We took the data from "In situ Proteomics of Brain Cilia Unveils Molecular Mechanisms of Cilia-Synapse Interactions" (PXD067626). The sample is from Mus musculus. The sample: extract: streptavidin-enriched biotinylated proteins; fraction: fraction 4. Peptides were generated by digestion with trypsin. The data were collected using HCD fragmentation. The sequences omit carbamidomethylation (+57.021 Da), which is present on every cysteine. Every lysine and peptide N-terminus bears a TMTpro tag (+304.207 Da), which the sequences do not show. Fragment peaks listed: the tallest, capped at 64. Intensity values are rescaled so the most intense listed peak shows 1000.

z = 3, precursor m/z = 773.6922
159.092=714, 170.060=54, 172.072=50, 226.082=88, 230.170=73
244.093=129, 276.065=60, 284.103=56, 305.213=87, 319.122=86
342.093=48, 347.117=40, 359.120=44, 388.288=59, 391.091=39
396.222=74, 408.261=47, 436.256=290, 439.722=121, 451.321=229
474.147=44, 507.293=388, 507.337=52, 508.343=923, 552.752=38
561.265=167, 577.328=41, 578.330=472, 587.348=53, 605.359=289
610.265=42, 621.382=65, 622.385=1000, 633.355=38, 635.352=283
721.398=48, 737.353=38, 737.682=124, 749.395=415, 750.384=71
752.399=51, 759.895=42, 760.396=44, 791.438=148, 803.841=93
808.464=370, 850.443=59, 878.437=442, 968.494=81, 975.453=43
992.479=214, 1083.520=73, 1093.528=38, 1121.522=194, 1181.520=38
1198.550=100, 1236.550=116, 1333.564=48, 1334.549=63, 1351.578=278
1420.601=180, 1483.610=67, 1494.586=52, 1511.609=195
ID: MAAGNENEDDCWNGK, near certain, 99%
PTMs: only the fixed ones; Monoisotopic mass: 2318.0553 Da; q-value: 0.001; From protein: Glypican-4 (Gpc4, P51655); Location: 413-427; Observed mass: 2318.055 Da; Order not fixed by the main ion series: none
Peak labels:
| m/z | ion |
|---|---|
| 159.092 | immonium W |
| 172.072 | internal-GN |
| 226.082 | internal-NE-H2O |
| 244.093 | internal-NE |
| 276.065 | internal-DC |
| 305.213 | tag ion |
| 319.122 | internal-CW-CO |
| 347.117 | internal-CW |
| 359.120 | internal-NED |
| 391.091 | internal-DDC |
| 396.222 | y4-NH3^2 |
| 408.261 | a1 |
| 436.256 | b1 |
| 451.321 | y1 |
| 474.147 | internal-NEDD |
| 507.293 | b2 |
| 508.343 | y2 |
| 578.330 | b3 |
| 605.359 | y3-NH3 |
| 622.385 | y3 |
| 635.352 | b4 |
| 721.398 | a5 |
| 749.395 | b5 |
| 791.438 | y4-NH3 |
| 808.464 | y4 |
| 850.443 | a6 |
| 878.437 | b6 |
| 968.494 | y5 |
| 975.453 | b7-NH3 |
| 992.479 | b7 |
| 1083.520 | y6 |
| 1093.528 | a8 |
| 1121.522 | b8 |
| 1181.520 | y7-NH3 |
| 1198.550 | y7 |
| 1236.550 | b9 |
| 1333.564 | b10-H2O |
| 1334.549 | b10-NH3 |
| 1351.578 | b10 |
| 1483.610 | a11 |
| 1494.586 | b11-NH3 |
| 1511.609 | b11 |